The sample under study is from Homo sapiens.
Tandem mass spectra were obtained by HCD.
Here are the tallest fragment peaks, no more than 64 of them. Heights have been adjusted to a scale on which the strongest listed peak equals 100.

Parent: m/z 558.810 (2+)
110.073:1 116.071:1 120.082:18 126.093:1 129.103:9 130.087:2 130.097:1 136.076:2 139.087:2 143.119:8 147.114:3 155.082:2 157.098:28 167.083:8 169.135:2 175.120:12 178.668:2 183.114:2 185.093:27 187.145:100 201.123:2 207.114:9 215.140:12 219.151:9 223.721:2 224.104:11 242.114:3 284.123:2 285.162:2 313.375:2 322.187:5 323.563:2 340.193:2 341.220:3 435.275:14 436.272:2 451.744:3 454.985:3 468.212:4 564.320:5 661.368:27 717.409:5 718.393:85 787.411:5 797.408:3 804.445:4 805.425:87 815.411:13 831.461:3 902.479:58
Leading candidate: TLPSGPQ(+0.98)LFR
Confidence in the match: 99%
Chemical formula: C51H81N13O15 | Calculated mass: 1115.5975 Da | Bond coverage: 8 of 9 | Protein match: Glucocorticoid modulatory element-binding protein 1 (GMEB1, Q9Y692) | Position in protein: 438-447 | Protein's organism: Homo sapiens | Neutral mass: 1115.605 Da | Residues the ladder does not order: T1-L2
Peak assignments:
| m/z | ion |
|---|---|
| 187.15 | a2 |
| 805.43 | y7 |
| 718.39 | y6 |
| 902.48 | y8 |
| 157.10 | PS-CO internal |
| 661.37 | y5 |
| 185.09 | PS internal |
| 120.08 | immonium F |
| 435.28 | y3 |
| 215.14 | b2 |
| 175.12 | y1 |
| 224.10 | PSG-H2O internal |
| 167.08 | PS-H2O internal |
| 322.19 | y2 |
| 787.41 | y7-H2O |
| 564.32 | y4 |
| 468.21 | PSGPQ(+0.98) internal |
| 242.11 | PSG internal |
| 451.74 | y8^2+ |
| 155.08 | GP internal |